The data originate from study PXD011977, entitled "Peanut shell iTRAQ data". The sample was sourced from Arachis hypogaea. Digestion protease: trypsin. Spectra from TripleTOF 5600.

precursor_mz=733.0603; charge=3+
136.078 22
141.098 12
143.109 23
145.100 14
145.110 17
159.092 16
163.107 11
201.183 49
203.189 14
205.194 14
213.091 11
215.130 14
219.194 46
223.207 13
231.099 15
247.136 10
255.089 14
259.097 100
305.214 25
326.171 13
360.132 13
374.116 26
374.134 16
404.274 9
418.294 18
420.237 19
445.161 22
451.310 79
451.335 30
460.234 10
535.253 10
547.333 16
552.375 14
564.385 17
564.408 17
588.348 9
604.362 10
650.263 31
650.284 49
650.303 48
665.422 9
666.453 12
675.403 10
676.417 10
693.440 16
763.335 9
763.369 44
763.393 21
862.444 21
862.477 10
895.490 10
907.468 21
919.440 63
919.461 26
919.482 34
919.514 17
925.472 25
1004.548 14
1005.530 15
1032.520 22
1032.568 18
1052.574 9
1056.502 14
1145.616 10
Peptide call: [+304.2054]-LEGAYSMVFVTEDK[+304.2054] (tentative, 60%); another sequence or form (tentative, 40%)
Assignments:
* 136.078 = Imm-Y
* 418.294 = b1
* 451.310 = y1
* 547.333 = b2
* 604.362 = b3
* 675.403 = b4
* 895.490 = y5
* 907.468 = b6-H2O
* 925.472 = b6